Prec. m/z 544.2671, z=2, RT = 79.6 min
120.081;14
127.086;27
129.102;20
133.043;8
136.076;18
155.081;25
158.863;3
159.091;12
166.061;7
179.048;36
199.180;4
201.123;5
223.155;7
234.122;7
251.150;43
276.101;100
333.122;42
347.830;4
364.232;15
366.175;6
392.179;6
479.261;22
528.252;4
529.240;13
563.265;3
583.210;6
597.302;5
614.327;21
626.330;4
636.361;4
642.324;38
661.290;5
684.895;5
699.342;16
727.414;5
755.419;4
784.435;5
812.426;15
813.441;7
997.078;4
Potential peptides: {"LHLDYIGPC[+57.0215]": "very high"}
Modified residues: carbamidomethylation on C9; Elemental formula: C49H74N12O14S; Calculated monoisotopic mass: 1086.5168 Da; Precursor mass error: +2.6 ppm; Matched intensity: 75%; Bonds covered: 7 of 8; Source protein: SPARC (SPARC, P09486); Position in protein: 141-149; Species: Homo sapiens; Precursor neutral mass: 1086.520 Da; Termini: one end was not made by the enzyme; Order not shown by the fragments: L1-H2
Fragment ions: int. GP-CO at 127.09, imm. C(cam) at 133.04, imm. Y at 136.08, int. GP at 155.08, y1+ at 179.05, a2+ at 223.16, b2+ at 251.15, y2+ at 276.10, y3+ at 333.12, b3+ at 364.23, int. HLD at 366.18, int. LDY at 392.18, b4+ at 479.26, int. HLDY at 529.24, a5+ at 614.33, b5+ at 642.32, a7+ at 784.44, b7+ at 812.43

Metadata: The material is from Homo sapiens. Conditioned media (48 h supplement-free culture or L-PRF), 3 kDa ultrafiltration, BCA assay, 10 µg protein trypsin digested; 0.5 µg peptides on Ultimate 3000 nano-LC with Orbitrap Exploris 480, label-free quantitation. Recorded for this sample: material: L-PRF conditioned medium; extract: conditioned medium, 3 kDa ultrafiltration. Peptides were produced with trypsin as the protease. Fragmentation mode: HCD.